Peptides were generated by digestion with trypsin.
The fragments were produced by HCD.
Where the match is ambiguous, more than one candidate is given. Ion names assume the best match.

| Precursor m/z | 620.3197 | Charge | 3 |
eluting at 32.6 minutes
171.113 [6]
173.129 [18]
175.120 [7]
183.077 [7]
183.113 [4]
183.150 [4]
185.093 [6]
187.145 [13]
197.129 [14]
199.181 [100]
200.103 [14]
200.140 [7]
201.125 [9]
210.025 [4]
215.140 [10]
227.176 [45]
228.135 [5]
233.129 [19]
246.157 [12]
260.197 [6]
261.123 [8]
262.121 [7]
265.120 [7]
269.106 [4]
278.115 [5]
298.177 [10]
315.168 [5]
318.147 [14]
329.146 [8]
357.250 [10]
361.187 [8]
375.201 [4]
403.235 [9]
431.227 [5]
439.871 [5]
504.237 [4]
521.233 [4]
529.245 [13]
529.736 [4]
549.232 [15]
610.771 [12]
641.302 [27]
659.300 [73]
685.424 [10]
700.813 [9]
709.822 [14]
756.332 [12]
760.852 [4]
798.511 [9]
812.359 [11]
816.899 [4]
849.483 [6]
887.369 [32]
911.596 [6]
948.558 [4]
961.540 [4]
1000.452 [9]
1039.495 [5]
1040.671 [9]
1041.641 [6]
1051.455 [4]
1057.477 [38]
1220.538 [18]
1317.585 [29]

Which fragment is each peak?
199.181 a2 | 659.300 y11^2 | 227.176 b2 | 1057.477 y9 | 887.369 y7 | 1317.585 y11 | 641.302 y5 | 233.129 internal-PY-CO | 1220.538 y10 | 709.822 y12^2 | 318.147 internal-PYG | 197.129 internal-LT-H2O | 187.145 internal-LT-CO | 529.245 y9^2 | 246.157 y2 | 756.332 y6 | 610.771 y10^2 | 215.140 internal-LT | 700.813 y12-H2O^2 | 1000.452 y8 | 261.123 internal-PY | 175.120 y1 | 171.113 internal-GI | 431.227 internal-PYGI | 375.201 y3 | 816.899 y14^2 | 504.237 y4

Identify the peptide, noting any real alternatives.
LILTTPYGIMDHEEAR (almost certain)

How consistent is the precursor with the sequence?
Using the theoretical m/z of 620.3171, one obtains an error of +4.2 ppm.

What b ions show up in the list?
b2.